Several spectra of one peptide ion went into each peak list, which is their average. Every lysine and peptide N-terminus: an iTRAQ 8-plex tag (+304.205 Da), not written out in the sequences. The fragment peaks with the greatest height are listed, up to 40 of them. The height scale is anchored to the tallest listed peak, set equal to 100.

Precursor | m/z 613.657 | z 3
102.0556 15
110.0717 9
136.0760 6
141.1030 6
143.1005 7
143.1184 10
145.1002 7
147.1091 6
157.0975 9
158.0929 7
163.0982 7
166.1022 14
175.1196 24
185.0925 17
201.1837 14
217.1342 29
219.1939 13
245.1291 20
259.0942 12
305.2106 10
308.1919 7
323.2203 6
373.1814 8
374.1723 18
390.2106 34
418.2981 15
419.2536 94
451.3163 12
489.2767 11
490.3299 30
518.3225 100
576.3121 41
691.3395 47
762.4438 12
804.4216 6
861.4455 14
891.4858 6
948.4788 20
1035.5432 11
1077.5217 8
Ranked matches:
#1 NVPFESGIDSVGSAR | firm
Chemical formula: C72[13C]7H127N22[15N]O27; Monoisotopic mass: 1837.9477 Da; Share of listed intensity explained: 78%; Cleavages seen: 11 of 14; Source protein: NADH-quinone oxidoreductase subunit A (nuoA, P0AFC3); Protein's organism: Escherichia coli; Stretches of unproven order: P3-F4, G12-A14
Peak assignments:
ion	m/z
imm(E)	102.0556
int(VG)	157.0975
y1-NH3	158.0929
y1	175.1196
int(PF-CO)	217.1342
int(PF)	245.1291
cleaved tag	305.2106
y4-NH3	373.1814
int(PFE)	374.1723
y4	390.2106
b1	419.2536
y5	489.2767
a2	490.3299
b2	518.3225
y6	576.3121
y7	691.3395
b4	762.4438
y8	804.4216
y9	861.4455
b5	891.4858
y10	948.4788
b7	1035.5432
y11	1077.5217

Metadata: The sample material stems from Escherichia coli. Fragmentation used: HCD.